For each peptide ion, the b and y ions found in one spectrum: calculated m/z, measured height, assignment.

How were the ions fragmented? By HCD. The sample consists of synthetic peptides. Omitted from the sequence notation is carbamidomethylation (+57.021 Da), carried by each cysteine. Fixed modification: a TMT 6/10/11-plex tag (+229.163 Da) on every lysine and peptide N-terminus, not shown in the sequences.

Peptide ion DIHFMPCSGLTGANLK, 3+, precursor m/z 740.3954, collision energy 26
m/z:673.869 | h:999 | label:y11++
m/z:873.449 | h:869 | label:b5
m/z:731.461 | h:589 | label:y5
m/z:832.509 | h:559 | label:y6
m/z:694.339 | h:480 | label:b10++
m/z:376.276 | h:290 | label:y1
m/z:637.797 | h:290 | label:b9++
m/z:371.708 | h:280 | label:b4++
m/z:603.403 | h:270 | label:y3
m/z:744.862 | h:270 | label:b11++
m/z:742.409 | h:250 | label:b4
m/z:808.892 | h:180 | label:b13++
m/z:437.228 | h:170 | label:b5++
m/z:773.373 | h:170 | label:b12++
m/z:1346.730 | h:160 | label:y11
m/z:595.340 | h:150 | label:b3
m/z:489.360 | h:140 | label:y2
m/z:865.913 | h:140 | label:b14++
m/z:565.770 | h:120 | label:b7++
m/z:1002.615 | h:110 | label:y8
m/z:1089.646 | h:110 | label:y9
m/z:298.174 | h:100 | label:b3++
m/z:922.455 | h:90 | label:b15++
m/z:609.286 | h:70 | label:b8++
m/z:416.758 | h:60 | label:y6++
m/z:945.593 | h:60 | label:y7
m/z:1249.677 | h:40 | label:y10
m/z:1387.670 | h:40 | label:b10
m/z:345.197 | h:30 | label:b1
m/z:458.281 | h:30 | label:b2
m/z:485.755 | h:20 | label:b6++
m/z:545.327 | h:20 | label:y9++
m/z:625.342 | h:20 | label:y10++

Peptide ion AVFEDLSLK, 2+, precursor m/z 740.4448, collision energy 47
m/z:301.207 | h:999 | label:b1
m/z:400.276 | h:430 | label:b2
m/z:376.276 | h:300 | label:y1
m/z:791.414 | h:280 | label:b5
m/z:547.344 | h:100 | label:b3
m/z:489.360 | h:90 | label:y2
m/z:576.392 | h:80 | label:y3
m/z:676.387 | h:60 | label:b4
m/z:689.476 | h:60 | label:y4
m/z:904.498 | h:30 | label:b6
m/z:804.503 | h:20 | label:y5
m/z:991.530 | h:20 | label:b7
m/z:933.545 | h:10 | label:y6
m/z:1080.614 | h:10 | label:y7

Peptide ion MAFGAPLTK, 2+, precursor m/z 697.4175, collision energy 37
m/z:687.460 | h:999 | label:y4
m/z:707.375 | h:589 | label:b5
m/z:636.338 | h:460 | label:b4
m/z:361.211 | h:450 | label:b1
m/z:432.248 | h:450 | label:b2
m/z:376.276 | h:300 | label:y1
m/z:477.323 | h:290 | label:y2
m/z:815.519 | h:290 | label:y6
m/z:579.316 | h:250 | label:b3
m/z:962.587 | h:240 | label:y7
m/z:1033.624 | h:220 | label:y8
m/z:758.497 | h:150 | label:y5
m/z:917.512 | h:110 | label:b7
m/z:590.407 | h:60 | label:y3
m/z:1018.559 | h:60 | label:b8
m/z:804.428 | h:40 | label:b6
m/z:344.234 | h:20 | label:y4++

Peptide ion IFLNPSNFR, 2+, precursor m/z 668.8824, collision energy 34
m/z:343.254 | h:999 | label:b1
m/z:717.450 | h:689 | label:b4
m/z:994.510 | h:529 | label:y8
m/z:175.119 | h:460 | label:y1
m/z:490.323 | h:450 | label:b2
m/z:603.407 | h:360 | label:b3
m/z:620.315 | h:360 | label:y5
m/z:734.358 | h:190 | label:y6
m/z:847.442 | h:180 | label:y7
m/z:322.187 | h:120 | label:y2
m/z:1015.577 | h:90 | label:b7
m/z:901.534 | h:70 | label:b6
m/z:1162.646 | h:70 | label:b8
m/z:436.230 | h:40 | label:y3
m/z:523.262 | h:20 | label:y4

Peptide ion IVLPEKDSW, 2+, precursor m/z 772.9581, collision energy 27
m/z:627.397 | h:999 | label:b7++
m/z:990.509 | h:879 | label:y6
m/z:555.407 | h:539 | label:b3
m/z:1202.662 | h:500 | label:y8
m/z:442.323 | h:330 | label:b2
m/z:1103.593 | h:330 | label:y7
m/z:343.254 | h:320 | label:b1
m/z:670.913 | h:210 | label:b8++
m/z:764.414 | h:130 | label:y4
m/z:781.502 | h:90 | label:b5
m/z:569.884 | h:70 | label:b6++
m/z:495.758 | h:30 | label:y6++
m/z:893.457 | h:20 | label:y5

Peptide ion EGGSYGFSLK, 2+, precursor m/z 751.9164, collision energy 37
m/z:376.276 | h:999 | label:y1
m/z:359.213 | h:599 | label:b1
m/z:1014.473 | h:509 | label:b8
m/z:576.392 | h:490 | label:y3
m/z:560.288 | h:450 | label:b4
m/z:1144.620 | h:450 | label:y9
m/z:927.441 | h:420 | label:b7
m/z:780.482 | h:360 | label:y5
m/z:723.351 | h:310 | label:b5
m/z:489.360 | h:300 | label:y2
m/z:1127.557 | h:230 | label:b9
m/z:943.545 | h:210 | label:y6
m/z:416.234 | h:200 | label:b2
m/z:473.256 | h:200 | label:b3
m/z:1030.577 | h:110 | label:y7
m/z:1087.599 | h:100 | label:y8

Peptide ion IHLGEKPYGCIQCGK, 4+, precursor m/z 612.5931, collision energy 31
m/z:593.328 | h:999 | label:y3
m/z:568.863 | h:681 | label:b6++
m/z:433.297 | h:636 | label:y2
m/z:807.447 | h:545 | label:b10++
m/z:538.634 | h:500 | label:b10+++
m/z:576.329 | h:454 | label:b11+++
m/z:721.386 | h:409 | label:y4
m/z:863.989 | h:318 | label:b11++
m/z:619.015 | h:272 | label:b12+++
m/z:727.432 | h:182 | label:b9++
m/z:928.019 | h:182 | label:b12++
m/z:297.168 | h:136 | label:y3++
m/z:376.276 | h:136 | label:y1
m/z:379.578 | h:136 | label:b6+++
m/z:480.313 | h:136 | label:b2
m/z:485.290 | h:91 | label:b9+++
m/z:698.921 | h:91 | label:b8++
m/z:343.254 | h:45 | label:b1
m/z:361.197 | h:45 | label:y4++
m/z:390.234 | h:45 | label:b5++
m/z:466.283 | h:45 | label:b8+++

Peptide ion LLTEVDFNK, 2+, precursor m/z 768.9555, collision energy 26
m/z:637.387 | h:999 | label:y3
m/z:900.524 | h:919 | label:b6
m/z:343.254 | h:639 | label:b1
m/z:1194.657 | h:569 | label:y8
m/z:1081.573 | h:549 | label:y7
m/z:456.338 | h:509 | label:b2
m/z:686.429 | h:410 | label:b4
m/z:752.414 | h:370 | label:y4
m/z:851.482 | h:320 | label:y5
m/z:785.497 | h:310 | label:b5
m/z:376.276 | h:240 | label:y1
m/z:557.386 | h:230 | label:b3
m/z:980.525 | h:230 | label:y6
m/z:490.319 | h:150 | label:y2
m/z:1161.635 | h:110 | label:b8
m/z:1047.592 | h:100 | label:b7

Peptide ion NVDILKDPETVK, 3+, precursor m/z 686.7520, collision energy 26
m/z:628.884 | h:999 | label:b7++
m/z:802.487 | h:464 | label:y5
m/z:750.974 | h:125 | label:y9++
m/z:558.308 | h:54 | label:b3
m/z:571.371 | h:36 | label:b6++
m/z:741.932 | h:36 | label:b9++
m/z:376.276 | h:18 | label:y1
m/z:808.487 | h:18 | label:y10++

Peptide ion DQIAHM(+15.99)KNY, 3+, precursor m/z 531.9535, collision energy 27
m/z:657.377 | h:999 | label:b4
m/z:397.722 | h:649 | label:b5++
m/z:653.382 | h:500 | label:y3
m/z:800.417 | h:450 | label:y4
m/z:469.242 | h:430 | label:y5++
m/z:586.340 | h:310 | label:b3
m/z:471.239 | h:290 | label:b6++
m/z:473.256 | h:240 | label:b2
m/z:345.197 | h:150 | label:b1
m/z:937.476 | h:130 | label:y5
m/z:794.436 | h:120 | label:b5
m/z:182.081 | h:100 | label:y1
m/z:504.760 | h:80 | label:y6++
m/z:625.332 | h:70 | label:y8++
m/z:400.712 | h:50 | label:y4++

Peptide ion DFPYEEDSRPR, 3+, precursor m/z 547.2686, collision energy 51
m/z:345.197 | h:999 | label:b1
m/z:492.266 | h:589 | label:b2
m/z:272.172 | h:340 | label:y2
m/z:175.119 | h:260 | label:y1
m/z:258.156 | h:230 | label:y4++
m/z:589.318 | h:60 | label:b3
m/z:515.305 | h:50 | label:y4
m/z:752.382 | h:20 | label:b4
m/z:380.191 | h:10 | label:y6++
m/z:574.770 | h:10 | label:y9++